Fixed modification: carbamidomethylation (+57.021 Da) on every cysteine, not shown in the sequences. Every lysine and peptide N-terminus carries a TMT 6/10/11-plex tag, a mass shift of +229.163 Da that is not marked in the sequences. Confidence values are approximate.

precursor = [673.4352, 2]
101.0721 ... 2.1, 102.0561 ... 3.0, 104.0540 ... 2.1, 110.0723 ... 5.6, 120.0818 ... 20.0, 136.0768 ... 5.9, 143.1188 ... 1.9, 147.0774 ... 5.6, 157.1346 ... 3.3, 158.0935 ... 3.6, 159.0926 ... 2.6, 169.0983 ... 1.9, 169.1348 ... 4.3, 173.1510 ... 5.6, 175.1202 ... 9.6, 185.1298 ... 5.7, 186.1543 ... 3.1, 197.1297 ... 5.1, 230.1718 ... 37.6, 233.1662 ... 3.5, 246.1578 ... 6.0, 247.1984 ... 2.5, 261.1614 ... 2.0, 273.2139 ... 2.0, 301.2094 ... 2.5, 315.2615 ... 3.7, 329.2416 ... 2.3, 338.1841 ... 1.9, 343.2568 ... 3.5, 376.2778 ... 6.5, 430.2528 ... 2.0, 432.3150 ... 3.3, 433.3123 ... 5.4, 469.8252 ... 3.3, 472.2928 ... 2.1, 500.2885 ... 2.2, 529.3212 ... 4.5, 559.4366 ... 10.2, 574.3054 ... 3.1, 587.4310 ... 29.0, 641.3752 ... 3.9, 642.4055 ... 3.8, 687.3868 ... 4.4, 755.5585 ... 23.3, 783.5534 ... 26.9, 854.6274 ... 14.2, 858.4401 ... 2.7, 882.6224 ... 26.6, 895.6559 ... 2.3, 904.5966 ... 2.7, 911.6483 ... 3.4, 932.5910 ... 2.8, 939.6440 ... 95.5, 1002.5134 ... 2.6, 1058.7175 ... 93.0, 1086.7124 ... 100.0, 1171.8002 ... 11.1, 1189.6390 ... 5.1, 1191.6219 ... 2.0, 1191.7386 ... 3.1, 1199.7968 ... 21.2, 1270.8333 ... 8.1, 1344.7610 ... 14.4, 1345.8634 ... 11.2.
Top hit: KPVVGFIAG, 0.99
Elemental formula: C59[13C]8H110N12[15N]2O14; Calculated monoisotopic mass: 1344.8535 Da; Precursor error: +1.7 ppm; Explained intensity: 79%; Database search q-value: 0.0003; Protein's organism: Cupriavidus necator; Observed mass: 1344.856 Da; Residues whose order the peaks leave open: P2-V3
Fragment annotation:
Imm-F 120.0818
y2 147.0774
internal-IA-CO 157.1346
internal-PV-CO 169.1348
internal-IA 185.1298
internal-PV 197.1297
intact tag 230.1718
internal-FI-CO 233.1662
internal-FI 261.1614
internal-PVVGF 500.2885
a1 559.4366
b1 587.4310
a3 755.5585
b3 783.5534
a4 854.6274
b4 882.6224
a5 911.6483
b5 939.6440
a6 1058.7175
b6 1086.7124
a7 1171.8002
b7 1199.7968
b8 1270.8333
precursor 1345.8634

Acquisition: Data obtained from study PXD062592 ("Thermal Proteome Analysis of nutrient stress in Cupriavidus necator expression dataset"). The sample originates from Cupriavidus necator H16. The sample: strain: H16; material: cells. Digestion: trypsin. For these measurements the instrument was Q Exactive. Note that fragments of known charge are reported as if singly charged.